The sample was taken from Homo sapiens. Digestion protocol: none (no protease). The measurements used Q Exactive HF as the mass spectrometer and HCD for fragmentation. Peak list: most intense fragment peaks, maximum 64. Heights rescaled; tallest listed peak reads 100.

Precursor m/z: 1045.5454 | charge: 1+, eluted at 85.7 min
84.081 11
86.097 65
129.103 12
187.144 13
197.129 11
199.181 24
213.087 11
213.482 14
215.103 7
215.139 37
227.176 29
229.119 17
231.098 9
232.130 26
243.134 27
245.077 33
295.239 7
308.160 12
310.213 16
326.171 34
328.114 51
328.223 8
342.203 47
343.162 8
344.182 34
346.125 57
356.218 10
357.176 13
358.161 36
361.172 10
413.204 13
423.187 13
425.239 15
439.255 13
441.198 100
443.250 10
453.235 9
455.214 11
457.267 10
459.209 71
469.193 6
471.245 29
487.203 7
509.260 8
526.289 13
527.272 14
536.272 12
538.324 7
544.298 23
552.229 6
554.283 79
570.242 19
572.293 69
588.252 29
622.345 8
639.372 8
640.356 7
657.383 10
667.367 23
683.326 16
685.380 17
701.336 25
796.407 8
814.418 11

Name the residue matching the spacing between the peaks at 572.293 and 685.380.
The gap comes to 113.087. The residue that fits is leucine or isoleucine (L/I), residue mass 113.084.

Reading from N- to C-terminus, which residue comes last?
V = valine.

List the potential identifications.
ILDETLENV
P(correct): 0.99
Could also be: none

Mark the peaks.
m/z 232.130: y2
m/z 361.172: y3
m/z 227.176: b2
m/z 342.203: b3
m/z 471.245: b4
m/z 572.293: b5
m/z 685.380: b6
m/z 814.418: b7
m/z 343.162: y3-H2O
m/z 453.235: b4-H2O
m/z 554.283: b5-H2O
m/z 667.367: b6-H2O
m/z 796.407: b7-H2O
m/z 199.181: a2
m/z 443.250: a4
m/z 544.298: a5
m/z 657.383: a6
m/z 326.171: internal-ETL-H2O
m/z 328.114: internal-DET-H2O
m/z 344.182: internal-ETL
m/z 346.125: internal-DET
m/z 357.176: internal-LEN
m/z 358.161: internal-LDE
m/z 459.209: internal-LDET
m/z 86.097: imm L/I